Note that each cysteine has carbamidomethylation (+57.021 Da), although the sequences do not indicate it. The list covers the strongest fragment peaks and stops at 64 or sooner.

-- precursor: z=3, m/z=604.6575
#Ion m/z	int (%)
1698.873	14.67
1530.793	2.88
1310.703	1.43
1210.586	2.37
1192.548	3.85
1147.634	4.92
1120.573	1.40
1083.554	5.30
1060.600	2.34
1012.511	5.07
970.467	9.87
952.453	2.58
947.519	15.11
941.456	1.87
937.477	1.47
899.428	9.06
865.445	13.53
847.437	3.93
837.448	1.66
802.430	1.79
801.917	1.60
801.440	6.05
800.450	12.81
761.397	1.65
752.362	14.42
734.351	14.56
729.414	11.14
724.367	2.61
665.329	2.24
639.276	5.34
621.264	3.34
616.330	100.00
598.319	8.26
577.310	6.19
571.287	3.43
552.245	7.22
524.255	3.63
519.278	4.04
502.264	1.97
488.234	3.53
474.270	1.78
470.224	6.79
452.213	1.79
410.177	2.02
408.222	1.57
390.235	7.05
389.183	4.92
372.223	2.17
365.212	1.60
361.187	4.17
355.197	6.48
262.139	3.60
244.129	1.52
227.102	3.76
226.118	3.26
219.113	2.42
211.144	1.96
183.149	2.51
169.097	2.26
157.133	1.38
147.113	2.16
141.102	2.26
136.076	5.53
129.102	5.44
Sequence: IPAGYYSLFAIPEKDK [99%]
Modified residues: none
Theoretical neutral mass: 1810.9505 Da
Error: +0.1 ppm
Explained intensity: 81%
Cleavages seen: 14 of 15
Protein match: DUF2911 domain-containing protein (Fjoh_4199, A5FC63)
Location: 103-118
Protein's organism: Flavobacterium johnsoniae
Order taken from the database: G4-Y5
Fragment matches: {"129.10": "y1-H2O+", "136.08": "immonium Y", "141.10": "internal PA-CO", "147.11": "y1+", "169.10": "internal PA", "183.15": "a2+", "211.14": "b2+", "219.11": "internal FA", "226.12": "internal PAG", "227.10": "internal PE", "244.13": "y2-H2O+", "262.14": "y2+", "355.20": "internal PEK", "365.21": "y6++", "372.22": "y3-H2O+", "389.18": "internal PAGY", "390.24": "y3+", "470.22": "internal PEKD", "474.27": "a5+", "502.26": "b5+", "519.28": "y4+", "552.25": "internal PAGYY", "598.32": "y5-H2O+", "616.33": "y5+", "639.28": "internal PAGYYS", "665.33": "b6+", "724.37": "a7+", "729.41": "y6+", "734.35": "b7-H2O+", "752.36": "b7+", "800.45": "y7+", "837.45": "a8+", "847.44": "b8-H2O+", "865.45": "b8+", "947.52": "y8+", "1012.51": "b9+", "1060.60": "y9+", "1083.55": "b10+", "1147.63": "y10+", "1310.70": "y11+", "1530.79": "y13+", "1698.87": "y15+"}

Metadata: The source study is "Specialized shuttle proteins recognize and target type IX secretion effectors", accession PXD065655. The sample analysed here came from Flavobacterium johnsoniae. The sample: strain: CJ1827 (streptomycin-resistant derivative of ATCC 17061); material: cell lysate; medium: Casitone Yeast Extract (CYE); extract: anti-GFP co-immunoprecipitation after DSSO cross-linking. The proteins had been digested by trypsin. Analysis was carried out on Q Exactive Plus. These are deconvoluted peaks, so an ion of higher charge, the precursor included, can appear at its 1+ m/z.